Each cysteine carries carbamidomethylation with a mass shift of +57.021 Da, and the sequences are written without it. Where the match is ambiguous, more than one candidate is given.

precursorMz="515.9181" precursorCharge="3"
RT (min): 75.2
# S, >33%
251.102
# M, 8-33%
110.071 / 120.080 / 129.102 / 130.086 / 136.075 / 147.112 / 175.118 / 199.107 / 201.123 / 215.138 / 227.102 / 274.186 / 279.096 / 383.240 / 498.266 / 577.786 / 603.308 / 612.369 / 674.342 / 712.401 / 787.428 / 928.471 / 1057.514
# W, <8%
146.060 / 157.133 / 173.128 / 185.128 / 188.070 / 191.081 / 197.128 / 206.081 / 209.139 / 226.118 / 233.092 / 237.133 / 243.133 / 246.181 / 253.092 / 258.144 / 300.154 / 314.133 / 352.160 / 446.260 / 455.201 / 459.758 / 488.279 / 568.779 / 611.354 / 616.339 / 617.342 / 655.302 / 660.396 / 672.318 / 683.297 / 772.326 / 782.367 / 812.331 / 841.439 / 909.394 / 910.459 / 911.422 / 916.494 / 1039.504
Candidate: DYLPESETLDHVK
Match probability: 99%
Could also be: none
Modifications: none
Molecular formula: C68H104N16O25
Matched intensity: 66%
Protein: Uncharacterized protein (MEDL_40719, A0A8S3T8K9)
Organism: Mytilus edulis
Precursor neutral mass: 1544.732 Da
Fragment ions:
  110.071 immonium H
  129.102 y1-H2O
  130.086 y1-NH3
  136.075 immonium Y
  147.112 y1
  197.128 internal-TL-H2O
  199.107 internal-PE-CO
  209.139 internal-HV-CO
  215.138 internal-TL
  227.102 internal-PE
  237.133 internal-HV
  246.181 y2
  251.102 a2
  253.092 internal-DH
  279.096 b2
  314.133 internal-PES
  352.160 internal-DHV
  383.240 y3
  498.266 y4
  568.779 y10-H2O²⁺
  577.786 y10²⁺
  611.354 y5
  712.401 y6
  841.439 y7
  910.459 y8-H2O
  928.471 y8
  1039.504 y9-H2O
  1057.514 y9

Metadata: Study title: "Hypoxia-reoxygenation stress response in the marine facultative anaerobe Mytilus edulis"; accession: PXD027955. Taxonomy: Mytilus edulis. Experimental condition: material: digestive gland mitochondria; extract: phosphoprotein enrichment; treatment: hypoxia-reoxygenation (10 min anoxia, 15 min reoxygenation). Digest: trypsin. The mass spectrometer was Q Exactive.